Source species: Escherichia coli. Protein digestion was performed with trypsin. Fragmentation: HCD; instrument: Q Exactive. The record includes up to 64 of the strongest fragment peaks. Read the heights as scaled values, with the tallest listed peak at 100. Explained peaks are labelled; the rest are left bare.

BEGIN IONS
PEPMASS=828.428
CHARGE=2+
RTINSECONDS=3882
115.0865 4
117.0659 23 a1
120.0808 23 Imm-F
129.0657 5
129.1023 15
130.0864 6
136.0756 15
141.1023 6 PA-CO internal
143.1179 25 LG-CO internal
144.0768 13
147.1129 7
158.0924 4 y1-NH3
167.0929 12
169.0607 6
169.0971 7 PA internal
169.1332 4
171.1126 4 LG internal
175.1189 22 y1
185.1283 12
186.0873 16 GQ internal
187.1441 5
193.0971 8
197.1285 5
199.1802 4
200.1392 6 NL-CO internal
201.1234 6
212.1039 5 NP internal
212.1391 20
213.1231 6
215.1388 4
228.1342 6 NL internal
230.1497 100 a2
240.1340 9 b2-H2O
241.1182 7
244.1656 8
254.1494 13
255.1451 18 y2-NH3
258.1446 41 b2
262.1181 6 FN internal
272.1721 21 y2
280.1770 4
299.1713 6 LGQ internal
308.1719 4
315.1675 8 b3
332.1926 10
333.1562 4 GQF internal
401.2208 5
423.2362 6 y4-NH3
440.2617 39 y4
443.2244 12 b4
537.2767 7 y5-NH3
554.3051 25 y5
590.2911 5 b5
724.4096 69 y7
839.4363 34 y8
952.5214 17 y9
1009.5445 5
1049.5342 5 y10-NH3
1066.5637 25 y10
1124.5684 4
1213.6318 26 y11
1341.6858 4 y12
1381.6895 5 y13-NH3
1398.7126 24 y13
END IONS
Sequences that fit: {"(+57.02)-SLGQFNLDGINPAPR": 0.60}
Observed mass: 1654.841 Da